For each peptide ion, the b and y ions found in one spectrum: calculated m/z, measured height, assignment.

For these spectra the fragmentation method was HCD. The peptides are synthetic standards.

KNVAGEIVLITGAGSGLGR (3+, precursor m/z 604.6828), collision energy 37
175.119: 1126 <y1>
232.140: 646 <y2>
300.161: 351 <b6(2+)>
342.214: 476 <b3>
345.224: 296 <y3>
356.703: 438 <b7(2+)>
388.206: 117 <y9(2+)>
402.246: 1782 <y4>
406.237: 790 <b8(2+)>
413.251: 395 <b4>
462.779: 276 <b9(2+)>
470.272: 780 <b5>
489.278: 1545 <y5>
546.299: 6016 <y6>
599.315: 2416 <b6>
617.337: 2954 <y7>
674.358: 10000 <y8>
712.399: 6543 <b7>
775.406: 9771 <y9>
811.467: 7368 <b8>
888.490: 2703 <y10>
924.551: 4897 <b9>
1001.574: 873 <y11>
1037.635: 325 <b10>

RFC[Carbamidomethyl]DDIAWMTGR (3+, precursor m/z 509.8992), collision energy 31
175.119: 739 <y1>
232.140: 482 <y2>
232.618: 126 <y4(2+)>
304.177: 244 <b2>
325.658: 500 <y5(2+)>
333.188: 2896 <y3>
347.634: 289 <b5(2+)>
361.176: 49 <y6(2+)>
439.695: 65 <b7(2+)>
464.229: 6919 <y4>
532.735: 229 <b8(2+)>
532.745: 229 <y9(2+)>
579.234: 870 <b4>
650.308: 6611 <y5>
694.261: 10000 <b5>
721.345: 3420 <y6>
807.345: 3689 <b6>
834.429: 139 <y7>
878.383: 4119 <b7>
1064.462: 533 <b8>

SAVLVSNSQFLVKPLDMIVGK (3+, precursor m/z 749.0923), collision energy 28
147.113: 324 <y1>
159.076: 1703 <b2>
204.134: 745 <y2>
258.145: 6216 <b3>
303.203: 664 <y3>
371.229: 3218 <b4>
470.297: 828 <b5>
500.797: 325 <y9(2+)>
547.327: 406 <y5>
606.873: 136 <y11(2+)>
671.372: 159 <b7>
680.407: 201 <y12(2+)>
744.436: 446 <y13(2+)>
787.952: 818 <y14(2+)>
844.974: 1769 <y15(2+)>
872.491: 1072 <y8>
888.490: 10000 <y16(2+)>
938.024: 8872 <y17(2+)>
994.566: 5244 <y18(2+)>
1000.586: 754 <y9>
1044.100: 534 <y19(2+)>
1099.654: 375 <y10>
1359.807: 212 <y12>

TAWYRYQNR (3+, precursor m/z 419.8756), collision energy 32
173.092: 1128 <b2>
175.119: 2954 <y1>
289.162: 146 <y2>
368.696: 432 <y5(2+)>
417.220: 601 <y3>
450.228: 3657 <y6(2+)>
543.267: 10000 <y7(2+)>
578.786: 3447 <y8(2+)>
580.284: 1469 <y4>